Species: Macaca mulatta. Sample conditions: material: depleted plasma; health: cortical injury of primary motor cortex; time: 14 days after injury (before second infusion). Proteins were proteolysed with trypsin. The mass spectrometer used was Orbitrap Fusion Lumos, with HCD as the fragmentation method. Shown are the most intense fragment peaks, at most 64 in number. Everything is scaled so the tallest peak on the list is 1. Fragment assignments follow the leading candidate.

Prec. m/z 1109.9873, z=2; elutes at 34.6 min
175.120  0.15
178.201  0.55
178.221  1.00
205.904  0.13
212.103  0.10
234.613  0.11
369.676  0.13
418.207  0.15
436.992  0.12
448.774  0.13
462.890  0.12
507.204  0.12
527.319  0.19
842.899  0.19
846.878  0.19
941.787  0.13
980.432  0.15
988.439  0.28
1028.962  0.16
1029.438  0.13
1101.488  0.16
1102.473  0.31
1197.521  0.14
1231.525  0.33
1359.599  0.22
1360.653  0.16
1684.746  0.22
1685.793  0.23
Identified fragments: y1+ = 175.120, y3+ = 418.207, y14++ = 842.899, b8+ = 988.439, p-NH3++ = 1101.488, y9+ = 1102.473, b10+ = 1231.525, y11+ = 1359.599, y14+ = 1684.746
Putative peptide: YPNC[Carbamidomethyl]PLDKENPTQEDQDR (prob. 0.90)
Elemental formula: C91H139N27O36S; Measured neutral mass: 2217.960 Da; Specificity: one end was not made by the enzyme; Residues the ladder does not order: Y1-C4, P5-D7, P11-D15, Q16-D17